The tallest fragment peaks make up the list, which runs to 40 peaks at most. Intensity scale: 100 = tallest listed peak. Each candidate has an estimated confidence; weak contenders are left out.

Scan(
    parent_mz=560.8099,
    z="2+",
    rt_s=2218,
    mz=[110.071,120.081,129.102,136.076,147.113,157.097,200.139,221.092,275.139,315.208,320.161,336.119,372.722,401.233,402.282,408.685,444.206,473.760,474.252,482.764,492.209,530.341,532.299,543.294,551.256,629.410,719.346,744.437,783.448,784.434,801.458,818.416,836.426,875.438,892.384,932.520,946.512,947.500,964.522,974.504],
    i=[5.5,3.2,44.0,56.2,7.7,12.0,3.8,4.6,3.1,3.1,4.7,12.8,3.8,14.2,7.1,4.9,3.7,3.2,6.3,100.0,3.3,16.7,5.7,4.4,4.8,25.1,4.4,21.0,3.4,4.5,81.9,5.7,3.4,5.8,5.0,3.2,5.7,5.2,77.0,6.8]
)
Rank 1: GVYGDVQRVK
Confidence in the match: very high
Runners-up: -
Modifications: none; Formula: C49H81N15O15; Monoisotopic mass: 1119.6037 Da; Bond coverage: 9 of 9; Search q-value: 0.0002; Precursor neutral mass: 1119.605 Da
Peak labels: {"129.102": "a2", "136.076": "immonium Y", "147.113": "y1", "157.097": "b2", "221.092": "internal YG", "315.208": "y5(2+)", "320.161": "b3", "336.119": "internal YGD", "372.722": "y6(2+)", "401.233": "y7(2+)", "402.282": "y3", "473.760": "y8-18(2+)", "474.252": "y8-17(2+)", "482.764": "y8(2+)", "492.209": "b5", "530.341": "y4", "532.299": "y9(2+)", "629.410": "y5", "744.437": "y6", "783.448": "y7-18", "784.434": "y7-17", "801.458": "y7", "875.438": "b8", "946.512": "y8-18", "947.500": "y8-17", "964.522": "y8", "974.504": "b9"}

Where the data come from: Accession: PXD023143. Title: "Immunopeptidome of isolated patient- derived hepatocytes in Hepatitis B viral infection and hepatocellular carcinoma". The origin of the sample is Homo sapiens. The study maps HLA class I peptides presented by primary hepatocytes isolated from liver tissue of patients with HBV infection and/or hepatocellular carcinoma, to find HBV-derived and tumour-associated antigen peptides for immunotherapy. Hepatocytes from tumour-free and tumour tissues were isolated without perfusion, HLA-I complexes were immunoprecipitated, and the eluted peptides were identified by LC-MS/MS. Sample details: extract: HLA-I bound peptides (immunoprecipitation). The peptides under study were measured in the absence of a protease digestion step. Fragment spectra were generated by HCD and measured on Orbitrap Fusion Lumos.